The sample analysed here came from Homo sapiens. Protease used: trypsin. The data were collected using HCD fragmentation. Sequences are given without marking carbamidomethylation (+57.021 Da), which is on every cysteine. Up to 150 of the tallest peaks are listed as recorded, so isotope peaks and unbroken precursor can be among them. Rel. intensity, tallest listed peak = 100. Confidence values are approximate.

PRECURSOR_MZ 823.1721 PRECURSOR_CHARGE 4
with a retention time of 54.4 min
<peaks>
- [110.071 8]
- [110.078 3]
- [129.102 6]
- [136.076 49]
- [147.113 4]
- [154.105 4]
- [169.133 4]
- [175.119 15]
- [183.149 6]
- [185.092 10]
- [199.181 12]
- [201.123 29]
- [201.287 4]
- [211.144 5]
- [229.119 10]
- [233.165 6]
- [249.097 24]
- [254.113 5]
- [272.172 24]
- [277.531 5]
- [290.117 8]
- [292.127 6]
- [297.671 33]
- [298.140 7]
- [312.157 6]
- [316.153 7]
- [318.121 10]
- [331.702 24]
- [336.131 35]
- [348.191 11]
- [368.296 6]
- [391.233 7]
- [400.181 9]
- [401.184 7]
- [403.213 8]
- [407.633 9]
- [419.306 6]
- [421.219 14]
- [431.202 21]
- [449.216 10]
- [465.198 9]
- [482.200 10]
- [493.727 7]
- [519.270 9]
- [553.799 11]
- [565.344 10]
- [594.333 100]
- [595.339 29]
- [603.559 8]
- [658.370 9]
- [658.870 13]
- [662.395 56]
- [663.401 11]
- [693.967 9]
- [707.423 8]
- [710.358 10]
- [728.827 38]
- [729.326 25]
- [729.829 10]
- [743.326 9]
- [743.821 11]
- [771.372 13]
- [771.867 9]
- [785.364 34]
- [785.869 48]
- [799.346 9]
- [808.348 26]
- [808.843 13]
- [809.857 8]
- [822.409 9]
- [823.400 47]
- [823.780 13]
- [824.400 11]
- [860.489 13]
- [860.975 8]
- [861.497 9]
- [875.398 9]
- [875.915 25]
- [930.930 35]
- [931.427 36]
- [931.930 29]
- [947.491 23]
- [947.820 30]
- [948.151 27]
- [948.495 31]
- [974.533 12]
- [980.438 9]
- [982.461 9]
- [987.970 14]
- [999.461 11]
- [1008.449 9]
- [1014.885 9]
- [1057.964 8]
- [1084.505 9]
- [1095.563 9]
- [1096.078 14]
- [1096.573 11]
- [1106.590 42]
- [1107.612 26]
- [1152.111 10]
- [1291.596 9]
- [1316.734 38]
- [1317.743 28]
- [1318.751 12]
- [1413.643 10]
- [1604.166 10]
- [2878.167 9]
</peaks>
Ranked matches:
1. (-17.03)-QHSLPSSEHLGADGGLYQIPLPSSQIPPQPR (almost certain, 99%)
Modifications: cyclisation to pyroglutamate on the N-terminus
Error: +2.0 ppm
Backbone bonds with an ion: 15 of 30
Source protein: NCK-interacting protein with SH3 domain (NCKIPSD, Q9NZQ3)
Taxon: Homo sapiens
Neutral mass: 3288.659 Da
Assigned peaks: 594.333 y5, 136.076 imm. Y, 785.869 b16^2+ iso1, 1106.590 y10, 728.827 b15^2+, 1316.734 y12, 931.427 b18^2+ iso1, 930.930 b18^2+, 336.131 b3, 785.364 b16^2+, 297.671 y5^2+, 595.339 y5 iso1, 931.930 b18^2+ iso2, 201.123 internal SL, 1317.743 y12 iso1, 729.326 b15^2+ iso1, 272.172 y2, 249.097 b2, 431.202 b4-H2O, 175.119 y1, 1096.078 y21^2+, 421.219 a4, 658.870 y12^2+, 974.533 y18^2+, 1318.751 y12 iso2, 1096.573 y21^2+ iso1, 553.799 y10^2+, 449.216 b4, 185.092 internal PS, 318.121 b3-H2O, 729.829 b15^2+ iso2, 400.181 internal PSSQ, 110.071 imm. H, 707.423 y6, 860.975 y15^2+, 493.727 b9^2+, 183.149 internal LP-CO, 292.127 internal YQ, 211.144 internal LP